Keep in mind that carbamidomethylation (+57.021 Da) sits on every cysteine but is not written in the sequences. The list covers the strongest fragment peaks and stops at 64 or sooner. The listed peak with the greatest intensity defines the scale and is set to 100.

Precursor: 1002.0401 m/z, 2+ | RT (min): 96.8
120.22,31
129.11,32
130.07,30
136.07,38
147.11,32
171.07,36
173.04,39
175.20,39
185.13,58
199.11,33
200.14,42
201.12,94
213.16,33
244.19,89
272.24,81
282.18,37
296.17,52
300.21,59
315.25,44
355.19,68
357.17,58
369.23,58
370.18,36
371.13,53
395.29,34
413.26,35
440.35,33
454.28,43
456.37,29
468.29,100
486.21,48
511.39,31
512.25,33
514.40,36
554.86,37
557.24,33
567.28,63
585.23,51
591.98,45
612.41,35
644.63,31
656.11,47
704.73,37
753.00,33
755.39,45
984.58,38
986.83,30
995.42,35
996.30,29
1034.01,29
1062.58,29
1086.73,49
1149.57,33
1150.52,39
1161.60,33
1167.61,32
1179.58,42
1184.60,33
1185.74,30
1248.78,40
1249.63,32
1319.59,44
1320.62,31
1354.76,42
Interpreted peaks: 147.11 is y1+ +K; 315.25 is y3+ +AP; 1149.57 is y11+; 1248.78 is y12+ +V; 1319.59 is y13+ +A; 272.24 is b3+ +VGD; 486.21 is b5+ +IT; 585.23 is b6+ +V; 755.39 is b8+ +VA; 468.29 is b5-H2O+; 567.28 is b6-H2O+; 129.11 is a2+ or y1-H2O+; 244.19 is y2+ or a3+; 1249.63 is y12+ iso1; 1320.62 is y13+ iso1
Likeliest peptide: VGDITVVAVTGTVDM(+15.99)LTAPK
How sure: very likely
Modifications: oxidation on M15
Precursor error: +0.0 ppm
Intensity explained: 28%
Bond coverage: 8 of 19
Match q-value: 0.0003
Species: Mycolicibacterium smegmatis

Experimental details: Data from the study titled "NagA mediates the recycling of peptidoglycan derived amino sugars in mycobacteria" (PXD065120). Sample: Mycolicibacterium smegmatis. Sample details: material: whole cells; medium: Middlebrook 7H9; time: mid-exponential phase (OD600 0.8); genotype: nagA deletion mutant. enzyme=trypsin. Source instrument: Orbitrap Fusion. Expect fragment mass errors of up to 0.5 m/z.